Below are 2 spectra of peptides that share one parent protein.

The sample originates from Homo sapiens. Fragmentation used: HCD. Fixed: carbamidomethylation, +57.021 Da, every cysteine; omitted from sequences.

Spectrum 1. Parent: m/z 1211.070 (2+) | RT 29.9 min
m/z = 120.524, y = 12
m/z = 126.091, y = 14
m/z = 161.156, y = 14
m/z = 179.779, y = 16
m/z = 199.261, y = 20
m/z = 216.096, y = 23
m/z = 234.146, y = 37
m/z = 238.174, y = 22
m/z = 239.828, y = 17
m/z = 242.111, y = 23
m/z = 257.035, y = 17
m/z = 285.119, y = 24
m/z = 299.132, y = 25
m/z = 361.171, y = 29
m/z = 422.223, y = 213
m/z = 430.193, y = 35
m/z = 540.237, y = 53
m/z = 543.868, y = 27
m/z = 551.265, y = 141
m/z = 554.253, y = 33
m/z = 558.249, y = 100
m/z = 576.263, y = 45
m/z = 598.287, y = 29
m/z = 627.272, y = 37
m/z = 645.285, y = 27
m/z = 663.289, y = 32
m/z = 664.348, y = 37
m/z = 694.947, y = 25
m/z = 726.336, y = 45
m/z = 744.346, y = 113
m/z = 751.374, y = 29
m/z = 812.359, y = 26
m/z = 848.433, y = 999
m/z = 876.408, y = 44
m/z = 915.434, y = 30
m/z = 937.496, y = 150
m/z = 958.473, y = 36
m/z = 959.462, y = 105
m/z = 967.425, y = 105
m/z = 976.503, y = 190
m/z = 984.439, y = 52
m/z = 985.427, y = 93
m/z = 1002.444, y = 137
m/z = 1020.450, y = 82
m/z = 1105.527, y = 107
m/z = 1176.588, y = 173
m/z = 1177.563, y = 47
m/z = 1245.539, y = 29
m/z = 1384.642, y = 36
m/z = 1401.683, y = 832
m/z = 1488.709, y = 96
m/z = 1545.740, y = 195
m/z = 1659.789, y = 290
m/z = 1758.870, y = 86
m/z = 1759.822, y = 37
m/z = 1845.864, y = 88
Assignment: TSATSQSVNGSPQAEQPSLESTSK
Assignment confidence: firm
Peak assignments:
m/z = 120.524, y = 12, label = unassigned
m/z = 126.091, y = 14, label = unassigned
m/z = 161.156, y = 14, label = unassigned
m/z = 179.779, y = 16, label = unassigned
m/z = 199.261, y = 20, label = unassigned
m/z = 216.096, y = 23, label = internal-SQ
m/z = 234.146, y = 37, label = y2
m/z = 238.174, y = 22, label = unassigned
m/z = 239.828, y = 17, label = unassigned
m/z = 242.111, y = 23, label = b3-H2O
m/z = 257.035, y = 17, label = unassigned
m/z = 285.119, y = 24, label = unassigned
m/z = 299.132, y = 25, label = unassigned
m/z = 361.171, y = 29, label = b4
m/z = 422.223, y = 213, label = y4
m/z = 430.193, y = 35, label = b5-H2O
m/z = 540.237, y = 53, label = unassigned
m/z = 543.868, y = 27, label = unassigned
m/z = 551.265, y = 141, label = y5
m/z = 554.253, y = 33, label = internal-PQAEQ
m/z = 558.249, y = 100, label = b6-H2O
m/z = 576.263, y = 45, label = b6
m/z = 598.287, y = 29, label = unassigned
m/z = 627.272, y = 37, label = unassigned
m/z = 645.285, y = 27, label = b7-H2O
m/z = 663.289, y = 32, label = b7
m/z = 664.348, y = 37, label = y6
m/z = 694.947, y = 25, label = unassigned
m/z = 726.336, y = 45, label = unassigned
m/z = 744.346, y = 113, label = b8-H2O
m/z = 751.374, y = 29, label = y7
m/z = 812.359, y = 26, label = unassigned
m/z = 848.433, y = 999, label = y8
m/z = 876.408, y = 44, label = b9
m/z = 915.434, y = 30, label = b10-H2O
m/z = 937.496, y = 150, label = unassigned
m/z = 958.473, y = 36, label = y9-H2O
m/z = 959.462, y = 105, label = y9-NH3
m/z = 967.425, y = 105, label = unassigned
m/z = 976.503, y = 190, label = y9
m/z = 984.439, y = 52, label = unassigned
m/z = 985.427, y = 93, label = unassigned
m/z = 1002.444, y = 137, label = b11-H2O
m/z = 1020.450, y = 82, label = b11
m/z = 1105.527, y = 107, label = y10
m/z = 1176.588, y = 173, label = y11
m/z = 1177.563, y = 47, label = unassigned
m/z = 1245.539, y = 29, label = unassigned
m/z = 1384.642, y = 36, label = y13-NH3
m/z = 1401.683, y = 832, label = y13
m/z = 1488.709, y = 96, label = y14
m/z = 1545.740, y = 195, label = y15
m/z = 1659.789, y = 290, label = y16
m/z = 1758.870, y = 86, label = y17
m/z = 1759.822, y = 37, label = unassigned
m/z = 1845.864, y = 88, label = y18

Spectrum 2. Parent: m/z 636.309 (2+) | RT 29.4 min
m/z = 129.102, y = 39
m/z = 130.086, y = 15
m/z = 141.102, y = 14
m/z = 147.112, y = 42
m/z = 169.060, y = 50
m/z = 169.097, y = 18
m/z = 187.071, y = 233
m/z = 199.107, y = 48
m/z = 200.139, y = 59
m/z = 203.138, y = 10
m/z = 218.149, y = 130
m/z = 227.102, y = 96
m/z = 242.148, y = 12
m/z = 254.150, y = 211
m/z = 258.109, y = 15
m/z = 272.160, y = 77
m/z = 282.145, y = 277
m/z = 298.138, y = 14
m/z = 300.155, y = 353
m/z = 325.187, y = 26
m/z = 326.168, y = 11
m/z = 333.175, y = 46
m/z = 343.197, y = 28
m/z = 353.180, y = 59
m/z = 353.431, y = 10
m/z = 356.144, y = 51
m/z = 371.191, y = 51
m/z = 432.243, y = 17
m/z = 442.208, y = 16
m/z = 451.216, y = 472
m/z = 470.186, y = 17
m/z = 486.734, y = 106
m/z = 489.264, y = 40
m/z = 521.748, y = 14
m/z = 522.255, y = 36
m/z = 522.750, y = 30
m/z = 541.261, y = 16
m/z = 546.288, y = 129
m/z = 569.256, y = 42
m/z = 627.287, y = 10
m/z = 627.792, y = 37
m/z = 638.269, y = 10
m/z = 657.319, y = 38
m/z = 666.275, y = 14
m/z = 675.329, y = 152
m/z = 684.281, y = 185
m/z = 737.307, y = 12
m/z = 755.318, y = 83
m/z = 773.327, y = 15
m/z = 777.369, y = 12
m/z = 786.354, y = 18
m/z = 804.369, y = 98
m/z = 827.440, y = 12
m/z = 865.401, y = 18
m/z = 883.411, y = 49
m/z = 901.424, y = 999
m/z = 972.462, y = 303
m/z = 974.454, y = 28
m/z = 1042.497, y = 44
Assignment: EGIAPEEGGVDAK
Assignment confidence: firm
Peak assignments:
m/z = 129.102, y = 39, label = y1-H2O
m/z = 130.086, y = 15, label = y1-NH3
m/z = 141.102, y = 14, label = internal-AP-CO
m/z = 147.112, y = 42, label = y1
m/z = 169.060, y = 50, label = b2-H2O
m/z = 169.097, y = 18, label = internal-AP
m/z = 187.071, y = 233, label = b2
m/z = 199.107, y = 48, label = internal-PE-CO
m/z = 200.139, y = 59, label = y2-H2O
m/z = 203.138, y = 10, label = unassigned
m/z = 218.149, y = 130, label = y2
m/z = 227.102, y = 96, label = internal-PE
m/z = 242.148, y = 12, label = internal-GIA
m/z = 254.150, y = 211, label = unassigned
m/z = 258.109, y = 15, label = unassigned
m/z = 272.160, y = 77, label = a3
m/z = 282.145, y = 277, label = b3-H2O
m/z = 298.138, y = 14, label = internal-APE
m/z = 300.155, y = 353, label = b3
m/z = 325.187, y = 26, label = unassigned
m/z = 326.168, y = 11, label = unassigned
m/z = 333.175, y = 46, label = y3
m/z = 343.197, y = 28, label = a4
m/z = 353.180, y = 59, label = b4-H2O
m/z = 353.431, y = 10, label = unassigned
m/z = 356.144, y = 51, label = internal-PEE
m/z = 371.191, y = 51, label = b4
m/z = 432.243, y = 17, label = y4
m/z = 442.208, y = 16, label = y9-H2O++
m/z = 451.216, y = 472, label = y9++
m/z = 470.186, y = 17, label = internal-PEEGG
m/z = 486.734, y = 106, label = y10++
m/z = 489.264, y = 40, label = y5
m/z = 521.748, y = 14, label = unassigned
m/z = 522.255, y = 36, label = unassigned
m/z = 522.750, y = 30, label = unassigned
m/z = 541.261, y = 16, label = unassigned
m/z = 546.288, y = 129, label = y6
m/z = 569.256, y = 42, label = internal-PEEGGV
m/z = 627.287, y = 10, label = unassigned
m/z = 627.792, y = 37, label = p-NH3++
m/z = 638.269, y = 10, label = unassigned
m/z = 657.319, y = 38, label = y7-H2O
m/z = 666.275, y = 14, label = unassigned
m/z = 675.329, y = 152, label = y7
m/z = 684.281, y = 185, label = unassigned
m/z = 737.307, y = 12, label = unassigned
m/z = 755.318, y = 83, label = unassigned
m/z = 773.327, y = 15, label = unassigned
m/z = 777.369, y = 12, label = unassigned
m/z = 786.354, y = 18, label = y8-H2O
m/z = 804.369, y = 98, label = y8
m/z = 827.440, y = 12, label = unassigned
m/z = 865.401, y = 18, label = unassigned
m/z = 883.411, y = 49, label = y9-H2O
m/z = 901.424, y = 999, label = y9
m/z = 972.462, y = 303, label = y10
m/z = 974.454, y = 28, label = unassigned
m/z = 1042.497, y = 44, label = unassigned

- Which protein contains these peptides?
  Zinc finger C3HC-type protein 1 (ZC3HC1, Q86WB0).

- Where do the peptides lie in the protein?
  EGIAPEEGGVDAK (38-50), TSATSQSVNGSPQAEQPSLESTSK (52-75).

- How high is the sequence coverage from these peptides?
  That is 37 of 502 residues, so 7%.